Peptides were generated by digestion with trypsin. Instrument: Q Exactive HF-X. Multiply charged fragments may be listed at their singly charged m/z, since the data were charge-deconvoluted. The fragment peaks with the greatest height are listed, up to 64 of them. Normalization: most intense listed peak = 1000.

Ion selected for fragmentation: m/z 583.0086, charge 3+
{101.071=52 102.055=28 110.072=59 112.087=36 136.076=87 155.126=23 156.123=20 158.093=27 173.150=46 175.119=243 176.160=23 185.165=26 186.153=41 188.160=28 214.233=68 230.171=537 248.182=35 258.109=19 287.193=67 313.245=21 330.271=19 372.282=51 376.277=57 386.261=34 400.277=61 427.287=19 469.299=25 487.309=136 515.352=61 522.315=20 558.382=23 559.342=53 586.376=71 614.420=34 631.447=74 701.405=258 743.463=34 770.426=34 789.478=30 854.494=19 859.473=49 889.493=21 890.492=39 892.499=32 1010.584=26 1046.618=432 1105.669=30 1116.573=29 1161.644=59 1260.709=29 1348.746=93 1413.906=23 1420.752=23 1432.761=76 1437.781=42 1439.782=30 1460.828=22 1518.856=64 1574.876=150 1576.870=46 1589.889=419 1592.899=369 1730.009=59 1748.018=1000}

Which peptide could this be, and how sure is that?
(+229.16)-GLSVDSAQEVK(+229.16)R (confident, 99%)

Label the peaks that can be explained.
175.119: y_1
631.447: y_3
1046.618: y_7
1161.644: y_8
1260.709: y_9
1460.828: y_11
287.193: b_1
400.277: b_2
487.309: b_3
586.376: b_4
701.405: b_5
859.473: b_7
1116.573: b_9
158.093: y_1-NH3
515.352: y_2-NH3
614.420: y_3-NH3
743.463: y_4-NH3
469.299: b_3-H2O
770.426: b_6-H2O
372.282: a_2
558.382: a_4
101.071: imm(Q)
102.055: imm(E)
112.087: imm(R-NH3)
230.171: cleaved tag

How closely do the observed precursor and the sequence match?
Theoretical m/z 583.0087; mass error -0.1 ppm.

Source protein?
Transformation/transcription domain-associated protein (TRRAP, Q9Y4A5), residues 2049 to 2060.